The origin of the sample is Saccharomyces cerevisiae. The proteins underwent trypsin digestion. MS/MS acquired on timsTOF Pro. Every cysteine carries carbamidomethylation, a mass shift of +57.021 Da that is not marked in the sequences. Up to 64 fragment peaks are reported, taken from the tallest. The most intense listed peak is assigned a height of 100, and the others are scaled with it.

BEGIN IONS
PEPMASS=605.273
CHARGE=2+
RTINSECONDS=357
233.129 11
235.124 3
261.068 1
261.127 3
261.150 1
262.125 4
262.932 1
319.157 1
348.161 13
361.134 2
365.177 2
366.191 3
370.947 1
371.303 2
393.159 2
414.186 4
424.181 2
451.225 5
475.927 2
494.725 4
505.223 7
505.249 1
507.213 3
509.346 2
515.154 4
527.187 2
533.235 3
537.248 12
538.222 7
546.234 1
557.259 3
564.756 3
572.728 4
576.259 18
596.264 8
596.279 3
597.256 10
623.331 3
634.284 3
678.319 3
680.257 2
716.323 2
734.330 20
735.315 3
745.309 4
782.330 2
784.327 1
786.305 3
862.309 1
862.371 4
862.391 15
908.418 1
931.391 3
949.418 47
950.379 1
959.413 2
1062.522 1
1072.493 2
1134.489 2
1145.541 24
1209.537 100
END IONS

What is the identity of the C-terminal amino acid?
The residue is lysine (K).

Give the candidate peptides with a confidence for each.
M[Oxidation]ISQGTAGEGDK - confident

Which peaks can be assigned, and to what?
319.157 is y3 +GDK, 505.223 is y5 +GE, 576.259 is y6 +A, 734.330 is y8 +GT, 862.391 is y9 +Q, 949.418 is y10 +S, 1062.522 is y11 +I, 261.127 is b2 +M[Oxidation]I, 348.161 is b3 +S, 533.235 is b5 +QG, 634.284 is b6 +T, 716.323 is y8-18, 745.309 is b8-17, 931.391 is b10-17, 233.129 is a2, 596.264 is precursor-18(2+), 1209.537 is precursor

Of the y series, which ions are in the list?
y3, y5, y6, y8, y9, y10 and y11.

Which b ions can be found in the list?
b2, b3, b5 and b6.

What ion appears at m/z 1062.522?
Ion y11 is the peak at m/z 1062.522: the last 11 residues (ISQGTAGEGDK), charge 1+.